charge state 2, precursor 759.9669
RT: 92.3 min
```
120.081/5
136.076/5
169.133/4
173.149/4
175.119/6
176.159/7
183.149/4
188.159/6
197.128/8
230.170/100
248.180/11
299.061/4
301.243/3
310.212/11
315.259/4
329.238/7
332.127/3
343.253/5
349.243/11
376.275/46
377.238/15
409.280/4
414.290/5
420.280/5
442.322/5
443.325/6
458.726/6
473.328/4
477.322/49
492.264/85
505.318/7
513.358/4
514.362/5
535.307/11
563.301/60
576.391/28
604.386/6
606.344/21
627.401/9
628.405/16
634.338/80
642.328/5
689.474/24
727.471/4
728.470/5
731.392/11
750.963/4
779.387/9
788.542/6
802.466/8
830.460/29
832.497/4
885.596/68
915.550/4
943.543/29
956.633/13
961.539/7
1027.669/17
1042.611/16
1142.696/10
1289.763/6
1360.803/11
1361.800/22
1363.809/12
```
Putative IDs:
* [+229.1629]-FDAAPVLVTK[+229.1629], high
Modifications: a TMT 6/10/11-plex tag on the N-terminus and a TMT 6/10/11-plex tag on K10
Elemental formula: C66[13C]8H121N13[15N]2O18
Precursor error: -2.0 ppm
Share of listed intensity explained: 77%
Backbone bonds with an ion: 9 of 9
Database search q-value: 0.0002
Protein's organism: Drosophila melanogaster
Observed mass: 1517.919 Da
Order not fixed by the main ion series: none
Peak identities:
imm F	120.08
internal PV-CO	169.13
internal PV	197.13
cleaved tag	230.17
internal PVL	310.21
a1	349.24
y1	376.28
b1	377.24
internal PVLV	409.28
y2	477.32
b2	492.26
a3	535.31
b3	563.30
y3	576.39
a4	606.34
b4	634.34
y4	689.47
b5	731.39
p-H2O++	750.96
y5	788.54
a6	802.47
b6	830.46
y6	885.60
a7	915.55
b7	943.54
y7	956.63
y8	1027.67
b8	1042.61
y9	1142.70

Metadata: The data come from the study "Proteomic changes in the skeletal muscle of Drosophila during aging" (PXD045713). Source organism: Drosophila melanogaster. Recorded for this sample: run type: fraction series; strain: w1118; material: thorax (skeletal muscle), male; mixed conditions: age 1 week and 8 weeks; fraction: 2. Digestion enzyme: trypsin. The instrument was Orbitrap Fusion, and the fragmentation method was HCD.